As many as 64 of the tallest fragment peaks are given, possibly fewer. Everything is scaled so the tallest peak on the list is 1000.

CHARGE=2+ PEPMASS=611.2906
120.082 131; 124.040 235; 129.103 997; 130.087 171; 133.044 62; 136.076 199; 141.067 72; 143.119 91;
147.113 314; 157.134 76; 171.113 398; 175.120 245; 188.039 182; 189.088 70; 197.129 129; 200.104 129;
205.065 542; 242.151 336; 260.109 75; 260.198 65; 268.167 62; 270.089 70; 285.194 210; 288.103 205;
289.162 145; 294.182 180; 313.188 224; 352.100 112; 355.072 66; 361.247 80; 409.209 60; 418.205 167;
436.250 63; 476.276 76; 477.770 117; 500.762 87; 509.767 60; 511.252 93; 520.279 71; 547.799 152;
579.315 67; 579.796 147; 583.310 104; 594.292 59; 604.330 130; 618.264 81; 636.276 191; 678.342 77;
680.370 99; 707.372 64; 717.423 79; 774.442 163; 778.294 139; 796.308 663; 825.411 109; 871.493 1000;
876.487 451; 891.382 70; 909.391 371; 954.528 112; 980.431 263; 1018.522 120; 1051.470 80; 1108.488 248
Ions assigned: 175.120 = y1, 289.162 = y2, 418.205 = y3, 636.276 = y4, 796.308 = y5, 909.391 = y6, 980.431 = y7, 1051.470 = y8, 1108.488 = y9, 171.113 = b2, 242.151 = b3, 313.188 = b4, 618.264 = y4-H2O, 778.294 = y5-H2O, 891.382 = y6-H2O, 143.119 = a2, 285.194 = a4, 200.104 = int(GAA), 133.044 = C(cam) immonium
Proposed sequence: LGAAIC[Carbamidomethyl]W[Dioxidation]ENR
Confidence: 70%
Also possible: IGAAIC[Carbamidomethyl]W[Dioxidation]ENR, 20%
Precursor neutral mass: 1220.567 Da

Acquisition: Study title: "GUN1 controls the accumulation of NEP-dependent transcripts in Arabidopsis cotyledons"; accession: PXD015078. Sample organism: Arabidopsis thaliana. The sample: strain: Col-0; genotype: wild type; material: seedlings (cotyledons); treatment: none (no lincomycin); time: 6 days after sowing; extract: soluble protein fraction. Protease used: trypsin. Mass spectrometer used: Q Exactive.